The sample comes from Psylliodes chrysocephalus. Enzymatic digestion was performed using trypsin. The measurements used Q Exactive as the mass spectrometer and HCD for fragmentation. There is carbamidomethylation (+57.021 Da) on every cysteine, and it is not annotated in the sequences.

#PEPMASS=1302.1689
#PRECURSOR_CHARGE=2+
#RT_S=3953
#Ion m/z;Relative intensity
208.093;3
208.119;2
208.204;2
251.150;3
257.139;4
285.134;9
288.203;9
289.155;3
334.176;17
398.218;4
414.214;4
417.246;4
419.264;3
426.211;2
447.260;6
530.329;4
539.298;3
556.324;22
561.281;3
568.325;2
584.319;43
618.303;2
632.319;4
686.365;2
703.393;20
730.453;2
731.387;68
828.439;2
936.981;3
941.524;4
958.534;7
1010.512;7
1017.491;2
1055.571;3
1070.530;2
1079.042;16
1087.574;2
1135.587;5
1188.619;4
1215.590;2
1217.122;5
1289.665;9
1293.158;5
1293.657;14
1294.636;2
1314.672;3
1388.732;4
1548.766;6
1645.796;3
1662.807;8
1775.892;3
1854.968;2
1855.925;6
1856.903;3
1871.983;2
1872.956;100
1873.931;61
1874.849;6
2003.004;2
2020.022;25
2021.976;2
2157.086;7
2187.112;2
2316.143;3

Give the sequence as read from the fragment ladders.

The precursor is at m/z 1302.1689, its charge is 2+, and its neutral mass is 2602.323 Da.

We read the y series from the C-terminus, starting from water plus a proton (19.018):
y2 288.203: +269.185 = possibly L/I + R
y3 417.246: +129.043 = E
y4 530.329: +113.083 = L/I
y6 730.453: +200.124 = possibly L/I + S, or T + V
y8 958.534: +228.081 = possibly M + P, or N + N
y9 1087.574: +129.040 = E
y10 1188.619: +101.045 = T
y11 1289.665: +101.046 = T
y12 1388.732: +99.067 = V
y13 1548.766: +160.034 = C(+57.02)
y14 1662.807: +114.041 = N
y15 1775.892: +113.085 = L/I
y16 1872.956: +97.064 = P
y17 2020.022: +147.066 = F
y18 2157.086: +137.064 = H
From the final y ion to the full peptide (MH+): 446.24 = a stretch of undetermined residues

b-ion series, N-terminus onward, starting at 1.007 (a proton):
b 334.176: +333.169 = a stretch of undetermined residues
b 447.260: +113.084 = L/I
b 584.319: +137.059 = H
b 731.387: +147.068 = F
b 828.439: +97.052 = P
b 941.524: +113.085 = L/I
b 1055.571: +114.047 = N
b 1215.590: +160.019 = C(+57.02)
b 1314.672: +99.082 = V
b 1645.796: +331.124 = a stretch of undetermined residues
b 2316.143: +670.347 = a stretch of undetermined residues
End of the b ladder to MH+ - H2O: 269.18 = possibly L/I + R

Partial sequence: [333.169]LHFPLNCVTTE[228.081][200.124]LE[269.185]. Mass does not tell L from I, so L stands for either.

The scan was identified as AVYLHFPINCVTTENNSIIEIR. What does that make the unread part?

AVY accounts for the 333.169 gap (calc. 333.169).
NN accounts for the 228.081 gap (calc. 228.086).
SI accounts for the 200.124 gap (calc. 200.116).
IR accounts for the 269.185 gap (calc. 269.185).
Its calculated mass is 2602.321 Da, and the precursor gives 2602.323.

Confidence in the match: 0.99
Marked peaks: y(16) = 1872.956, b(6) = 731.387, b(5) = 584.319, y(17) = 2020.022, a(5) = 556.324, a(6) = 703.393, b(3) = 334.176, y(18)++ = 1079.042, prec-NH3++ = 1293.657, y(2) = 288.203, y(11) = 1289.665, int HF = 285.134, y(14) = 1662.807, y(18) = 2157.086, y(8) = 958.534, y(17)++ = 1010.512, y(16)-NH3 = 1855.925, b(4) = 447.260, y(13) = 1548.766, y(19)++ = 1135.587, prec-H2O++ = 1293.158, y(20)++ = 1217.122, b(8) = 941.524, y(10) = 1188.619, y(3) = 417.246, y(12) = 1388.732, int HF-CO = 257.139, y(4) = 530.329, int YLH = 414.214, int LHF = 398.218, y(16)++ = 936.981, a(4) = 419.264, y(15) = 1775.892, int LH = 251.150, b(11) = 1314.672, b(9) = 1055.571, int YLHF = 561.281, b(20) = 2316.143, b(14) = 1645.796, y(9) = 1087.574, y(17)-NH3 = 2003.004, y(12)-NH3++ = 686.365, y(16)-H2O = 1854.968, y(9)-NH3 = 1070.530, b(10) = 1215.590, y(6) = 730.453, b(19) = 2187.112, b(7) = 828.439